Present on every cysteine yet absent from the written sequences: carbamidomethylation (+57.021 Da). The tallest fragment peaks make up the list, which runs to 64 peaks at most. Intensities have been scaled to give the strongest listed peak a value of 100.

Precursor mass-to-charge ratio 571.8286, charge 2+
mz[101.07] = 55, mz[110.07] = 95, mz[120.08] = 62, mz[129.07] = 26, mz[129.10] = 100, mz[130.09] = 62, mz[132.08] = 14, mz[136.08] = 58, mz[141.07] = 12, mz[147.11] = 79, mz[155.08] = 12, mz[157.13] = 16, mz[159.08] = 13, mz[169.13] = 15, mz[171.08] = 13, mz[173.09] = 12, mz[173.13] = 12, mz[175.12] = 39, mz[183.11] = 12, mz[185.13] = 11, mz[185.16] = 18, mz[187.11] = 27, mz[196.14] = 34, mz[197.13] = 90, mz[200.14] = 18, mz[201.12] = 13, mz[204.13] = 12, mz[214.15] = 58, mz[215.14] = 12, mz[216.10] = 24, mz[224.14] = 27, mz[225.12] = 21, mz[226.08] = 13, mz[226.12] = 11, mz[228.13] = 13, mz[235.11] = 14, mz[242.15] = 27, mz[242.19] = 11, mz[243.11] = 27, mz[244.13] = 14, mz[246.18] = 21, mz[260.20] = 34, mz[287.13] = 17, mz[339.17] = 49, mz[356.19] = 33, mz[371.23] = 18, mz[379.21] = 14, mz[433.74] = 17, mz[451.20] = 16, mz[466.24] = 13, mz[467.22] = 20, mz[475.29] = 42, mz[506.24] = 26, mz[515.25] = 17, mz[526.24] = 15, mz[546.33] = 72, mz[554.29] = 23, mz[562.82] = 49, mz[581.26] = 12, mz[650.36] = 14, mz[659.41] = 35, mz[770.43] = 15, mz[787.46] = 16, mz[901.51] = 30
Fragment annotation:
mz,ion
147.11,y1 +K
260.20,y2 +L
475.29,y4 +SQ
546.33,y5 +A
659.41,y6 +L
787.46,y7 +Q
901.51,y8 +N
242.15,b2 +QL
356.19,b3 +N
129.10,y1-H2O
130.09,y1-NH3
242.19,y2-H2O
371.23,y3-NH3
224.14,b2-H2O
225.12,b2-NH3
339.17,b3-NH3
466.24,b4-H2O
467.22,b4-NH3
650.36,b6-H2O
101.07,a1
214.15,a2
562.82,prec-H2O²⁺
141.07,internal-AS-H2O
157.13,internal-LA-CO
159.08,internal-AS
185.13,internal-LA
200.14,internal-LN-CO
216.10,internal-SQ
228.13,internal-LN
243.11,internal-NQ
287.13,internal-ASQ
Candidate: QLNQLASQLK
Confidence: near certain
Other contenders: none
Modified residues: none | Chemical formula: C49H87N15O16 | Theoretical neutral mass: 1141.6455 Da | Neutral mass: 1141.643 Da | Order not fixed by the main ion series: Q1-L2, S7-Q8

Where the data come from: Proteins were subjected to digestion with trypsin. Data were collected with HCD fragmentation on Q Exactive.